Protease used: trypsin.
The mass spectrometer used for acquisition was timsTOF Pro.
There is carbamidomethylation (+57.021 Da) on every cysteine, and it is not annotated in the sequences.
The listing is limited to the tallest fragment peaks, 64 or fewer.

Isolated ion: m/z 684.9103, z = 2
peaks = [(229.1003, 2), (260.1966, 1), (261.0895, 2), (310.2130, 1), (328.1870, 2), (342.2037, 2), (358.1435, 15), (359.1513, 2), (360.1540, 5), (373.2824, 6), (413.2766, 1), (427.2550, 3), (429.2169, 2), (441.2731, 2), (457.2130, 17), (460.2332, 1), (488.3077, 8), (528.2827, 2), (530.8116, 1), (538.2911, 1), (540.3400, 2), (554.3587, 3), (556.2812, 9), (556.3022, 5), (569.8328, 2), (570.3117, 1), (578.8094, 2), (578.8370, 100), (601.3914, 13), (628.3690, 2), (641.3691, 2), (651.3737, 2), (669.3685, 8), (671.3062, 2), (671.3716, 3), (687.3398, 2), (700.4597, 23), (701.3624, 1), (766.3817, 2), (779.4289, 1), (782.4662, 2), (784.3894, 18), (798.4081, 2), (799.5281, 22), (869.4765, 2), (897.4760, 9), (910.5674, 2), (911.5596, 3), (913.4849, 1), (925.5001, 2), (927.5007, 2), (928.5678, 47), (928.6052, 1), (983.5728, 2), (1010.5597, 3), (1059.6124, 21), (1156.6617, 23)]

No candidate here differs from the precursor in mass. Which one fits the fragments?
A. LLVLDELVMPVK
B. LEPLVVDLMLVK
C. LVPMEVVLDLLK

Which one? C, LVPMEVVLDLLK.

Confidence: 99%
Marked peaks: 229.1003 (int. PM), 260.1966 (y(2)), 261.0895 (int. ME), 310.2130 (b(3)), 328.1870 (int. EVV), 342.2037 (int. LDL), 358.1435 (int. PME), 373.2824 (y(3)), 427.2550 (int. VVLD), 441.2731 (int. EVVL), 457.2130 (int. VPME), 488.3077 (y(4)), 556.2812 (int. PMEVV), 569.8328 (y(10)-H2O²⁺), 578.8370 (y(10)²⁺), 601.3914 (y(5)), 628.3690 (y(11)²⁺), 641.3691 (a(6)), 669.3685 (b(6)), 700.4597 (y(6)), 799.5281 (y(7)), 910.5674 (y(8)-H2O), 928.5678 (y(8)), 1059.6124 (y(9)), 1156.6617 (y(10))